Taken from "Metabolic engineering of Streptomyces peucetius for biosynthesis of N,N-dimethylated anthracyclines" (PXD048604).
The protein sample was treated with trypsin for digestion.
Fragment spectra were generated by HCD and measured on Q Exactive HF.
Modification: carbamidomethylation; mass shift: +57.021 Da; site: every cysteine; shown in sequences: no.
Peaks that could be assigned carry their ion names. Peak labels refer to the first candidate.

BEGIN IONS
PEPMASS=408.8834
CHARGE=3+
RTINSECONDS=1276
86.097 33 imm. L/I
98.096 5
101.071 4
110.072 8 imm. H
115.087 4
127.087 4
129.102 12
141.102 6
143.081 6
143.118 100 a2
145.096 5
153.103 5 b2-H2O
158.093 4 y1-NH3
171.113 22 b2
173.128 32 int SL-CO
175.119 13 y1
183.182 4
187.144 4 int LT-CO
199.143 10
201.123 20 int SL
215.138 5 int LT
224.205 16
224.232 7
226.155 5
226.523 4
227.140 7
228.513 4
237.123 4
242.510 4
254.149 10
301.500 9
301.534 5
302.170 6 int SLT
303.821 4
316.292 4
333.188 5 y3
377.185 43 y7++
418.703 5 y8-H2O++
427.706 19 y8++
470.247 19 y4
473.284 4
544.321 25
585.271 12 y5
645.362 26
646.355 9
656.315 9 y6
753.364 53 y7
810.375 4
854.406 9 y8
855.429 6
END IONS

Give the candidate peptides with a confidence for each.
VASLTPADHASR
How sure: 99%
Alternative assignments: none